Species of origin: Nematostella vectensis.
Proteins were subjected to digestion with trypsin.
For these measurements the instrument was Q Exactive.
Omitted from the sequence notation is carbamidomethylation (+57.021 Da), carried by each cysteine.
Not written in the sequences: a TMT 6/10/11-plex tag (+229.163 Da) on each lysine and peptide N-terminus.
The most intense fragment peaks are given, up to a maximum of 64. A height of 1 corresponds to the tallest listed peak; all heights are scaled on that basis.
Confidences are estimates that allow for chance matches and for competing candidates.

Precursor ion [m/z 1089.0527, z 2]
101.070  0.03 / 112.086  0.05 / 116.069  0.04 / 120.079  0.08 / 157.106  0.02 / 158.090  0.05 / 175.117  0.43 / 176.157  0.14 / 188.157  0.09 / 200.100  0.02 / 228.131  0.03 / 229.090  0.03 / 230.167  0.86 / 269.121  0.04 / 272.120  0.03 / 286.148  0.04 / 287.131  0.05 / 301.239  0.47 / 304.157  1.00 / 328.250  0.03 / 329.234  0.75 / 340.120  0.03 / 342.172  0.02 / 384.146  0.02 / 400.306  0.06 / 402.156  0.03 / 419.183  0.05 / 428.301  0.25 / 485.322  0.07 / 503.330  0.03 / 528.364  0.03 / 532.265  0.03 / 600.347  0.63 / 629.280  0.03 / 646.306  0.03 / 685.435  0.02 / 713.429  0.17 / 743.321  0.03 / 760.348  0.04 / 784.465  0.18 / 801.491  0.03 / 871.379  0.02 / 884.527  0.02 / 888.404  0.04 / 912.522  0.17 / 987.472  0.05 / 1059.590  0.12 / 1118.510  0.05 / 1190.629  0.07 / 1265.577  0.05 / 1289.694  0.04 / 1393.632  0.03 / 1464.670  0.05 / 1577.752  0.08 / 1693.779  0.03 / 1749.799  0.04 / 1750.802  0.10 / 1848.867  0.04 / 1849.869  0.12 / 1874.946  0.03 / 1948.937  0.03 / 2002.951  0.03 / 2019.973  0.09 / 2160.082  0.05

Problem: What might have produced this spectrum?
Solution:
1. VVGDLAQFMVQNNLDER [90%]

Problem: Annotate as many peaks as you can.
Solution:
| m/z | ion |
|---|---|
| 101.070 | Q immonium |
| 112.086 | R-NH3 immonium |
| 120.079 | F immonium |
| 157.106 | y1-H2O |
| 158.090 | y1-NH3 |
| 175.117 | y1 |
| 200.100 | AQ internal |
| 228.131 | VQ internal |
| 229.090 | NN internal |
| 230.167 | tag ion |
| 272.120 | VGD internal |
| 286.148 | y2-H2O |
| 287.131 | y2-NH3 |
| 301.239 | a1 |
| 304.157 | y2 |
| 329.234 | b1 |
| 342.172 | VQN internal |
| 400.306 | a2 |
| 402.156 | y3-NH3 |
| 419.183 | y3 |
| 428.301 | b2 |
| 485.322 | b3 |
| 532.265 | y4 |
| 600.347 | b4 |
| 629.280 | y5-NH3 |
| 646.306 | y5 |
| 685.435 | a5 |
| 713.429 | b5 |
| 743.321 | y6-NH3 |
| 760.348 | y6 |
| 784.465 | b6 |
| 871.379 | y7-NH3 |
| 884.527 | a7 |
| 888.404 | y7 |
| 912.522 | b7 |
| 987.472 | y8 |
| 1059.590 | b8 |
| 1118.510 | y9 |
| 1190.629 | b9 |
| 1265.577 | y10 |
| 1289.694 | b10 |
| 1393.632 | y11 |
| 1464.670 | y12 |
| 1577.752 | y13 |
| 1749.799 | y15 |
| 1848.867 | y16 |

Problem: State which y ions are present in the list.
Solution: y1, y2, y3, y4, y5, y6, y7, y8, y9, y10, y11, y12, y13, y15 and y16.

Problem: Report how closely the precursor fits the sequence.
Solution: Calculated m/z 1089.0647 implies an error of -11.1 ppm.

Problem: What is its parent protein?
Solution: Pyruvate carboxylase (NEMVEDRAFT_v1g159334, A7RIZ0), residues 871 to 887.

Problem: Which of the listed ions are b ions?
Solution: b1, b2, b3, b4, b5, b6, b7, b8, b9 and b10.